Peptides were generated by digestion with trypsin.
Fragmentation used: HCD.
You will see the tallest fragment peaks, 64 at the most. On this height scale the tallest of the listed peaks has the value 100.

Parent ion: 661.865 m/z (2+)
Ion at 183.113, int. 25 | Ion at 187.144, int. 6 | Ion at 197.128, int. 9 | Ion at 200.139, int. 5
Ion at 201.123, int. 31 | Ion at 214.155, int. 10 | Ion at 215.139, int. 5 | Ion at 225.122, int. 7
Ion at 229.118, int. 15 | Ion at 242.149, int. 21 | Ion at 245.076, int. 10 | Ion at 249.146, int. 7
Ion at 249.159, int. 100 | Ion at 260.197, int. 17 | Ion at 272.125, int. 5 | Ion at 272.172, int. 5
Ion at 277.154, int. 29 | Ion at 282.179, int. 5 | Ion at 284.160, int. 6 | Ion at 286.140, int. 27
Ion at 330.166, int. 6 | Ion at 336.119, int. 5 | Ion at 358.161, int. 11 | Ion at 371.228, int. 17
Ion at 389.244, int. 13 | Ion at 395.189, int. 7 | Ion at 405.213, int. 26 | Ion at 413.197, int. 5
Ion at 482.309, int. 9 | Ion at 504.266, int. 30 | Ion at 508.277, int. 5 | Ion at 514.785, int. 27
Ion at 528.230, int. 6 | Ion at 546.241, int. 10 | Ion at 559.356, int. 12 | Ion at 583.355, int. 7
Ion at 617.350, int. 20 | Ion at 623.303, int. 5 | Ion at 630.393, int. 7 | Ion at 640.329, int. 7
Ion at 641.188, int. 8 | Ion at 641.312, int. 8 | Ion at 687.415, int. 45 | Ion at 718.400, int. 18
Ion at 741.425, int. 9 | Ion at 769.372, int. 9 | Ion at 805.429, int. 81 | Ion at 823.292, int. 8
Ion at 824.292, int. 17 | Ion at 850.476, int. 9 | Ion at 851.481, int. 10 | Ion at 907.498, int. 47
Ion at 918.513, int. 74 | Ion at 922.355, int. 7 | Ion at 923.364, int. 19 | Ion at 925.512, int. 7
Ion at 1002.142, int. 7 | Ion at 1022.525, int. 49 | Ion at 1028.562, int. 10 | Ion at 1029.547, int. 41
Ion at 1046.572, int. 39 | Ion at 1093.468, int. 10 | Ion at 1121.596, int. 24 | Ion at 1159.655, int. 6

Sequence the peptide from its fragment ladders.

Precursor (2+) at m/z 661.865: neutral mass 1321.715 Da.

y ladder as read from the C-terminus, with water plus a proton (19.018) as the base:
y2 260.197: +241.179 = a gap that fits K + L/I (order open)
y3 389.244: +129.047 = E
y4 504.266: +115.022 = D
y5 617.350: +113.084 = L/I
y6 718.400: +101.050 = T
y7 805.429: +87.029 = S
y8 918.513: +113.084 = L/I
y9 1046.572: +128.059 = Q
y10 1159.655: +113.083 = L/I
Whole peptide (MH+) minus the last y ion: 163.07 = Y

b series | from N-terminus | start H+ (1.007):
b2 277.154: +276.147 = a gap that fits L/I + Y (order open)
b3 405.213: +128.059 = Q

Sequence with mass gaps: YLQLSTLDE<gap 241.179>. Mass does not tell L from I, so L stands for either.

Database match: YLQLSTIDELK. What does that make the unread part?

LK weighs 241.179, for the gap of 241.179.
Whole peptide: calculated 1321.713 Da, measured 1321.715.

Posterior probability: 99%
Assignments: internal LS-H2O (183.113); internal TI-CO (187.144); internal TI-H2O (197.128); internal LS (201.123); internal LQ-CO (214.155); internal TI (215.139); internal ID (229.118); internal LQ (242.149); internal DE (245.076); a2 (249.159); y2 (260.197); b2 (277.154); internal TID (330.166); internal IDE (358.161); y3-H2O (371.228); y3 (389.244); b3 (405.213); y4 (504.266); y9-H2O²⁺ (514.785); y5 (617.350); y6 (718.400); y7 (805.429); y8 (918.513); y9-H2O (1028.562); y9-NH3 (1029.547); y9 (1046.572); y10 (1159.655)